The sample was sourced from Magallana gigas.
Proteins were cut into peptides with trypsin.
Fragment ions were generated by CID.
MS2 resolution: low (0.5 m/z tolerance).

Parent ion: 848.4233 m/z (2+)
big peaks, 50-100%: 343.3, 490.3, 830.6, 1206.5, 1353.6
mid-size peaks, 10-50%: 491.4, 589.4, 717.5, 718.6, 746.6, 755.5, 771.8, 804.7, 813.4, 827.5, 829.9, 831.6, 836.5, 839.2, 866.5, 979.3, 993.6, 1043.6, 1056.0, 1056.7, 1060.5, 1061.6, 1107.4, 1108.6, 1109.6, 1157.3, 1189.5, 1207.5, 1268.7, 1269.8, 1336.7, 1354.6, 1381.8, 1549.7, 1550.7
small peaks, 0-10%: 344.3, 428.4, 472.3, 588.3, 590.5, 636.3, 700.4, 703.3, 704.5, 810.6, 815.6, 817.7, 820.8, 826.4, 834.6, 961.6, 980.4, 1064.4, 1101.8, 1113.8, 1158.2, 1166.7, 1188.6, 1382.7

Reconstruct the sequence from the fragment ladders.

Precursor (2+) at m/z 848.4233: neutral mass 1694.832 Da.

Series: y; read from: C-terminus; start: water plus a proton (19.018):
y? 343.3: +324.3 = a gap, not read here
y? 490.3: +147.0 = F
y? 589.4: +99.1 = V
y? 717.5: +128.1 = K/Q
y? 830.6: +113.1 = L/I
y? 993.6: +163.0 = Y
y? 1108.6: +115.0 = D
y? 1268.7: +160.1 = C(+57.02)
y? 1381.8: +113.1 = L/I
Spacing between the final y ion and MH+: 314.0 = a gap that fits K/Q + W (order open)

The b ladder begins at 1.007 (a proton) and is read from the N-terminus:
b? 588.3: +587.3 = a gap, not read here
b? 703.3: +115.0 = D
b? 866.5: +163.2 = Y
b? 979.3: +112.8 = L/I
b? 1107.4: +128.1 = K/Q
b? 1206.5: +99.1 = V
b? 1353.6: +147.1 = F
b? 1549.7: +196.1 = a gap that fits P + V (order open)
MH+ minus water minus the last b ion: 128.1 = K/Q

So far the sequence reads [314.0]LC[+57.0215]DYL(K/Q)VF[196.1](K/Q), with masses in place of the unread parts. Leu and Ile weigh the same, so both are written L.

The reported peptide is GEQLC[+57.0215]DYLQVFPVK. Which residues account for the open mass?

The gap of 314.0 is GEQ, calculated 314.123.
The gap of 196.1 is PV, calculated 196.121.
The whole peptide comes to 1694.834 Da, against 1694.832 measured.

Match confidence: 0.99
Assigned peaks: y3 at 343.3 | y4 at 490.3 | y5 at 589.4 | y6 at 717.5 | y7 at 830.6 | y8 at 993.6 | y9 at 1108.6 | y10 at 1268.7 | y11 at 1381.8 | y12(2+) at 755.5 | b5 at 588.3 | b6 at 703.3 | b7 at 866.5 | b8 at 979.3 | b9 at 1107.4 | b10 at 1206.5 | b11 at 1353.6 | b13 at 1549.7 | y4-H2O at 472.3 | y6-NH3 at 700.4 | b8-H2O at 961.6 | b10-H2O at 1188.6 | b10-NH3 at 1189.5 | b11-NH3 at 1336.7 | y4 M+1 at 491.4 | y5 M+1 at 590.5 | y6 M+1 at 718.6 | y7 M+1 at 831.6 | b8 M+1 at 980.4 | y9 M+1 at 1109.6 | b10 M+1 at 1207.5 | y10 M+1 at 1269.8 | b11 M+1 at 1354.6 | y11 M+1 at 1382.7 | b13 M+1 at 1550.7